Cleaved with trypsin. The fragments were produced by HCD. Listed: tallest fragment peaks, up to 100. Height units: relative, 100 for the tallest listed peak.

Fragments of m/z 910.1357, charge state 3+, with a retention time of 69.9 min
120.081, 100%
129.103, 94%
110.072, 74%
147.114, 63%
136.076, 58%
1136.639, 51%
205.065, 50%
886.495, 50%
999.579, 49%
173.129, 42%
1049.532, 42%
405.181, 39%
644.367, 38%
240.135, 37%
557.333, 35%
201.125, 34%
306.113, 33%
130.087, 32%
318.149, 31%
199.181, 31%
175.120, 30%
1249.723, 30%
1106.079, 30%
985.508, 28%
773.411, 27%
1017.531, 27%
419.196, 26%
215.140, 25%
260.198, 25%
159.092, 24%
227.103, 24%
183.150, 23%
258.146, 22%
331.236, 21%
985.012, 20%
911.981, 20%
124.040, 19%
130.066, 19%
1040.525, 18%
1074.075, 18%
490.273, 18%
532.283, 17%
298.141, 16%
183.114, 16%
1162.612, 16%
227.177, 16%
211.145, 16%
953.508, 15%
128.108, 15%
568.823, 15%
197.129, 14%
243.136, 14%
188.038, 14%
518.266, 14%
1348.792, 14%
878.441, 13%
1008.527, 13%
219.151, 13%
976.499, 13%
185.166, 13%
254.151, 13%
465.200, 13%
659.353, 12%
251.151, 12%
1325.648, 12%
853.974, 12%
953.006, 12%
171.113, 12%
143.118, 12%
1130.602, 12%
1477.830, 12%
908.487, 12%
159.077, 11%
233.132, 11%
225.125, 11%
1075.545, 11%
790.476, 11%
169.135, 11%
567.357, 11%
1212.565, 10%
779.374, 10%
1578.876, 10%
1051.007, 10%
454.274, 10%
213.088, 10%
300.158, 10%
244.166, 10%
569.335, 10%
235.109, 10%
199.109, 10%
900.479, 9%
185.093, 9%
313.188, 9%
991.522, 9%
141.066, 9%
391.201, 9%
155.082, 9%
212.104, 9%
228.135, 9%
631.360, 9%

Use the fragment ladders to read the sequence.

Precursor: m/z 910.1357; charge: 3+; neutral mass: 2727.385 Da.

Series: y; read from: C-terminus; start: water plus a proton (19.018):
y1 147.114: +128.096 = K
y2 260.198: +113.084 = L/I
y3 331.236: +71.038 = A
y5 557.333: +226.097 = maybe E + P; order not shown
y6 644.367: +87.034 = S
y7 773.411: +129.044 = E
y8 886.495: +113.084 = L/I
y9 999.579: +113.084 = L/I
y10 1136.639: +137.060 = H
y11 1249.723: +113.084 = L/I
y12 1348.792: +99.069 = V
y13 1477.830: +129.038 = E
y14 1578.876: +101.046 = T
MH+ minus the last y ion: 1149.52 = a gap that this step does not resolve

b-ion series, N-terminus onward, starting at 1.007 (a proton):
b2 201.125: +200.118 = maybe L/I + S, or T + V; order not shown
b3 258.146: +57.021 = G
b4 405.181: +147.035 = M(+15.99)
b5 518.266: +113.085 = L/I
b6 631.360: +113.094 = L/I

Given the precursor mass, the b ion at 631.360 and the y ion at 1578.876 break bonds that are 519.16 apart: a gap that this step does not resolve

Together the steps give <200.118>GM(ox)LL<519.16>TEVLHLLES<226.097>ALK, with each open stretch written as its mass. Leu and Ile weigh the same, so both are written L.

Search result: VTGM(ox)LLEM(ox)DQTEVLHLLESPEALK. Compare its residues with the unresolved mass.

200.118 Da is VT, whose residues add up to 200.116.
519.16 Da is EM(ox)DQ, whose residues add up to 519.164.
226.097 Da is PE, whose residues add up to 226.095.
The peptide's calculated mass is 2727.371 Da.

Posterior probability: 90%
Peak assignments: imm. H (110.072), y1-H2O (129.103), y1-NH3 (130.087), int(TG-H2O) (141.066), y1 (147.114), int(TG) (159.077), a2 (173.129), b2-H2O (183.114), int(SP) (185.093), int(PE-CO) (199.109), int(LL-CO) (199.181), b2 (201.125), int(GM(ox)) (205.065), int(LE-CO) (215.140), int(LE-H2O) (225.125), int(PE) (227.103), int(LL) (227.177), b3-H2O (240.135), int(LE) (243.136), int(LH) (251.151), b3 (258.146), y2 (260.198), int(PEA) (298.141), int(TGM(ox)) (306.113), int(GM(ox)L) (318.149), y3 (331.236), b4 (405.181), int(TGM(ox)L) (419.196), a5 (490.273), b5 (518.266), y5 (557.333), b6-CH4SO (567.357), y10²⁺ (568.823), b6 (631.360), y6 (644.367), y7 (773.411), y15²⁺ (853.974), y8 (886.495), y17-CH4SO²⁺ (953.006), y17-CH4SO²⁺+i (953.508), y17-NH3²⁺ (976.499), y17²⁺ (985.012), y17²⁺+i (985.508), y9 (999.579), y18-CH4SO²⁺ (1017.531), y18-H2O²⁺ (1040.525), y18²⁺ (1049.532), y19-CH4SO²⁺ (1074.075), y19²⁺ (1106.079), y10 (1136.639), y20²⁺ (1162.612), y11 (1249.723), y12 (1348.792), y13 (1477.830), y14 (1578.876)